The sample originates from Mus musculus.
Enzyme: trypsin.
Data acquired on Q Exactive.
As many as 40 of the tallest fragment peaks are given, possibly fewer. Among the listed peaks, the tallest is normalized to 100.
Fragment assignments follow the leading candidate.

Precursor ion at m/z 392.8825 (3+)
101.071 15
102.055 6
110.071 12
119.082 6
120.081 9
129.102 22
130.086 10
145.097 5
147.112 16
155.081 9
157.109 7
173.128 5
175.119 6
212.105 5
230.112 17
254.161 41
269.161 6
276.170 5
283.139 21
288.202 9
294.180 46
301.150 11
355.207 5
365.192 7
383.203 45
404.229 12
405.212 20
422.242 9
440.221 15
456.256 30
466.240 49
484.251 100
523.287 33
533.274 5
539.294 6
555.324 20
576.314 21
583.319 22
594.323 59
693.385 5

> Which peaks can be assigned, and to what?
101.071 is immonium Q; 102.055 is immonium E; 120.081 is immonium F; 129.102 is y(1)-H2O; 130.086 is y(1)-NH3; 147.112 is y(1); 212.105 is internal TQ-H2O; 230.112 is internal TQ; 254.161 is b(2); 276.170 is y(2)-H2O; 283.139 is internal ATQ-H2O; 294.180 is y(2); 301.150 is internal ATQ; 355.207 is a(3); 365.192 is b(3)-H2O; 383.203 is b(3); 404.229 is y(3)-H2O; 405.212 is y(3)-NH3; 422.242 is y(3); 456.256 is a(4); 466.240 is b(4)-H2O; 484.251 is b(4); 523.287 is y(4); 555.324 is a(5); 576.314 is y(5)-H2O; 583.319 is b(5); 594.323 is y(5); 693.385 is y(6)

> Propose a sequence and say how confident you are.
RPETVATQFK, probability 99%

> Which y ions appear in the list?
y1, y2, y3, y4, y5 and y6.

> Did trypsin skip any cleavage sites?
Count: 0.